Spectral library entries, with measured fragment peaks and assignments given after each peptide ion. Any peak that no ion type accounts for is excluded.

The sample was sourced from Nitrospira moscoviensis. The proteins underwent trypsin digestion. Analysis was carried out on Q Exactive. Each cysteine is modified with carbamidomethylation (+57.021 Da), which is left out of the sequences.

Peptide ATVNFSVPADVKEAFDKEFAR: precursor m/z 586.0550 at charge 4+
173.0919,"43" = b2;
175.1196,"77" = y1;
254.1497,"42" = b3-H2O;
284.1244,"100" = internal PAD;
286.1401,"24" = internal ADV;
315.1700,"15" = internal TVN;
355.1996,"40" = internal SVPA;
383.1941,"57" = internal VPAD;
393.2269,"38" = y3;
541.6127,"22" = y14³⁺;
620.8170,"16" = y10²⁺;
650.3660,"63" = y5;
670.3580,"29" = y11²⁺;
763.3926,"23" = y13²⁺;
765.3926,"14" = y6;
811.9163,"85" = y14²⁺;
912.4550,"36" = y7;
983.4990,"44" = y8;
1112.5361,"61" = y9;
1240.6453,"34" = y10
How sure: 99%